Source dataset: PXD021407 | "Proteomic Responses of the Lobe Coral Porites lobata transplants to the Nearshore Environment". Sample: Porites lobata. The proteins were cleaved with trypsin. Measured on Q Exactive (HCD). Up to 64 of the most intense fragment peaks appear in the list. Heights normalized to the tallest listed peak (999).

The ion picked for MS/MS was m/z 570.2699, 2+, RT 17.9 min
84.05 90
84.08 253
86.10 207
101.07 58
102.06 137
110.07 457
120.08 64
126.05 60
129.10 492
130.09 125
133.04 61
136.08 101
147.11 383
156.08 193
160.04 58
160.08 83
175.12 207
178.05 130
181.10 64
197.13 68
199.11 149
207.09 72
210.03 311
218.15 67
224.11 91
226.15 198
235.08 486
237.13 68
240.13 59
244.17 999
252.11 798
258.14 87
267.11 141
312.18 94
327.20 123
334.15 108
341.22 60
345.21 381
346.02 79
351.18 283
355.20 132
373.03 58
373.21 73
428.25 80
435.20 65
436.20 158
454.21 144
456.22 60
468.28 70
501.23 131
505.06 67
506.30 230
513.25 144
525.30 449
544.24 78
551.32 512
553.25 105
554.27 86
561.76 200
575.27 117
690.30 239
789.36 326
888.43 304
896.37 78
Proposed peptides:
1) NHVVDSDEPK (0.99)
Formula: C47H74N14O19
Error: -0.2 ppm
Matched intensity: 57%
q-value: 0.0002
Protein match: Death domain-containing protein (PLOB_00009609, A0ABN8QR28)
Position in protein: 339-348
Protein's organism: Porites lobata
Stretches of unproven order: S6-D7
Peak annotations:
* 147.11 = y1
* 244.17 = y2
* 373.21 = y3
* 575.27 = y5
* 690.30 = y6
* 789.36 = y7
* 888.43 = y8
* 513.25 = y9 2+
* 252.11 = b2
* 351.18 = b3
* 896.37 = b8
* 129.10 = y1-H2O
* 130.09 = y1-NH3
* 226.15 = y2-H2O
* 355.20 = y3-H2O
* 436.20 = y8-NH3 2+
* 235.08 = b2-NH3
* 334.15 = b3-NH3
* 224.11 = a2
* 561.76 = precursor-NH3 2+
* 237.13 = int HV
* 84.05 = imm E-H2O
* 84.08 = imm K-NH3
* 102.06 = imm E
* 110.07 = imm H